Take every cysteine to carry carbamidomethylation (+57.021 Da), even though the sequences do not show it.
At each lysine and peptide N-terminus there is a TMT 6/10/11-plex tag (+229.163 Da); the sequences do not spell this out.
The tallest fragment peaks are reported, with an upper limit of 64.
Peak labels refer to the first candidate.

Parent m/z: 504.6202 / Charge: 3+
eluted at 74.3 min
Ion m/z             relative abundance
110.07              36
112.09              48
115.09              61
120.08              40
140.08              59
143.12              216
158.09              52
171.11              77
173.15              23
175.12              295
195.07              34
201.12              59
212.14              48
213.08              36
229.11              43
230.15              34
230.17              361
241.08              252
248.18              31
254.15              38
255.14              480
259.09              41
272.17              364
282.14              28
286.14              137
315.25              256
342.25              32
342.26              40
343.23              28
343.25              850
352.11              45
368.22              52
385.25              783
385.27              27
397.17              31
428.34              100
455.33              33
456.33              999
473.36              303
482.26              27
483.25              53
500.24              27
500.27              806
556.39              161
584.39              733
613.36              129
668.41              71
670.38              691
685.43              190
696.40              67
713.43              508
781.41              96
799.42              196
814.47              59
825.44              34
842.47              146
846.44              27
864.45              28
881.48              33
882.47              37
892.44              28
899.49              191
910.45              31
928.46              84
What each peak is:
175.12,y1+ +R
272.17,y2+ +P
385.25,y3+ +L
500.27,y4+ +D
613.36,y5+ +I
670.38,y6+ +G
799.42,y7+ +E
928.46,y8+ +E
343.25,b1+ +I
456.33,b2+ +L
584.39,b3+ +Q
713.43,b4+ +E
842.47,b5+ +E
899.49,b6+ +G
158.09,y1-NH3+
255.14,y2-NH3+
368.22,y3-NH3+
482.26,y4-H2O+
483.25,y4-NH3+
781.41,y7-H2O+
910.45,y8-H2O+
696.40,b4-NH3+
825.44,b5-NH3+
881.48,b6-H2O+
882.47,b6-NH3+
315.25,a1+
428.34,a2+
556.39,a3+
685.43,a4+
814.47,a5+
143.12,internal GI-CO
171.11,internal GI
201.12,internal ID-CO
229.11,internal ID
241.08,internal EE-H2O
259.09,internal EE
286.14,internal GID
112.09,imm R-NH3
230.17,cleaved tag
Shortlist:
1. ILQEEGIDLPR (99%)
Chemical formula: C64[13C]4H115N16[15N]O21
Monoisotopic mass: 1510.8558 Da
Taxon: Mus musculus
Order not shown by the fragments: none

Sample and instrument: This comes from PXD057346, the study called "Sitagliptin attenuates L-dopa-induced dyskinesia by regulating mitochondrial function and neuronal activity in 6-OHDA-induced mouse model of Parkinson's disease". The biological source of the sample is Mus musculus. Sample conditions: run type: fraction series; material: striatum; mixed conditions: vehicle + L-dopa and sitagliptin + L-dopa; fraction: fraction 11. Digestion enzyme: trypsin. Instrument = Orbitrap Exploris 240; fragmentation = HCD.